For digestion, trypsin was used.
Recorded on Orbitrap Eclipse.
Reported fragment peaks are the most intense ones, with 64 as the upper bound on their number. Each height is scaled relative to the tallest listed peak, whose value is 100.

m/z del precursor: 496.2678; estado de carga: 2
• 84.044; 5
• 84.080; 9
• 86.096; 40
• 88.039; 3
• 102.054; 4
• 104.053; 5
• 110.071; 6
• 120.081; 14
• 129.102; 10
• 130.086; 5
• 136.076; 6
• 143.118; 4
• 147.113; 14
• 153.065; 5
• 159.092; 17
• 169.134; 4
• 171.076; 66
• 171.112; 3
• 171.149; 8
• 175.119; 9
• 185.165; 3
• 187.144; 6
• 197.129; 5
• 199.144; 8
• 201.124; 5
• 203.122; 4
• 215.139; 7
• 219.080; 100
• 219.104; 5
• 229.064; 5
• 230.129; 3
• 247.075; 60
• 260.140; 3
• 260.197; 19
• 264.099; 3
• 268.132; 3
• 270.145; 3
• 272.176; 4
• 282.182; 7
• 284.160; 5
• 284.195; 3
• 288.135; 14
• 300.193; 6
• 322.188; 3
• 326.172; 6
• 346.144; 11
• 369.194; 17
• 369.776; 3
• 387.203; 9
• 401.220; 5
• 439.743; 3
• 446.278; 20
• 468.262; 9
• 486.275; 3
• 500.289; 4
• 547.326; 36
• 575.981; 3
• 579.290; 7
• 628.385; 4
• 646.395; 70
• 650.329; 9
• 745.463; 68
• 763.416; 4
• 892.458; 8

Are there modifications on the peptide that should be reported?
The answer is no.

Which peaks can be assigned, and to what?
84.080 imm. K-NH3
86.096 imm. L/I
88.039 a1
104.053 imm. M
129.102 y1-H2O
130.086 y1-NH3
147.113 y1
159.092 imm. W
171.149 int VV-CO
199.144 int VV
201.124 int VT
219.080 a2
229.064 b2-H2O
247.075 b2
260.140 int TW-CO
260.197 y2
282.182 int VVT-H2O
288.135 int TW
300.193 int VVT
346.144 b3
369.194 int VTW-H2O
387.203 int VTW
401.220 int TWL
446.278 y3
486.275 int VVTW
500.289 int VTWL
547.326 y4
628.385 y5-H2O
646.395 y5
745.463 y6

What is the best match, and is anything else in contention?
DMVVTWLK (prob. 99%)

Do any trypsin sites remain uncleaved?
None were missed.

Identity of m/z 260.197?
m/z 260.197, ion y2, the last 2 residues (LK), charge 1+.

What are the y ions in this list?
y1, y2, y3, y4, y5 and y6.

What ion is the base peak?
m/z 219.080 is labelled a2, which refers to the first 2 residues (DM), charge 1+, minus CO.